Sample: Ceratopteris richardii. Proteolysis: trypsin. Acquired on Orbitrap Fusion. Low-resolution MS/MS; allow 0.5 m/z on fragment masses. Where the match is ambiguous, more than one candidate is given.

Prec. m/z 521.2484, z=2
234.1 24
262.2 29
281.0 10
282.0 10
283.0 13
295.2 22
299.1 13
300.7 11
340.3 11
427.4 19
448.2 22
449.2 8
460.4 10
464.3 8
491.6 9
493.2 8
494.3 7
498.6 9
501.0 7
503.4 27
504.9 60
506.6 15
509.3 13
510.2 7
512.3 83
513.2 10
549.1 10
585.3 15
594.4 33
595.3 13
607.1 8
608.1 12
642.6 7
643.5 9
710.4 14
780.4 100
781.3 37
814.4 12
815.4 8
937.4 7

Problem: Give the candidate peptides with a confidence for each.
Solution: NFWTNFGR - probable, 95%

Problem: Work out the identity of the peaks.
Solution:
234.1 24 a2
262.2 29 b2
281.0 10 n/a
282.0 10 n/a
283.0 13 n/a
295.2 22 n/a
299.1 13 n/a
300.7 11 n/a
340.3 11 n/a
427.4 19 n/a
448.2 22 b3
449.2 8 b3 iso1
460.4 10 n/a
464.3 8 y7²⁺
491.6 9 n/a
493.2 8 y4
494.3 7 n/a
498.6 9 n/a
501.0 7 n/a
503.4 27 n/a
504.9 60 n/a
506.6 15 n/a
509.3 13 n/a
510.2 7 n/a
512.3 83 precursor-H2O²⁺
513.2 10 n/a
549.1 10 b4
585.3 15 n/a
594.4 33 y5
595.3 13 y5 iso1
607.1 8 n/a
608.1 12 n/a
642.6 7 n/a
643.5 9 n/a
710.4 14 n/a
780.4 100 y6
781.3 37 y6 iso1
814.4 12 n/a
815.4 8 n/a
937.4 7 n/a

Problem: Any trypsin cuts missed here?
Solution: No.

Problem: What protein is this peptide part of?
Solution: Histidine kinase/HSP90-like ATPase domain-containing protein (KP509_31G021500, A0A8T2QW36), residues 509 to 516.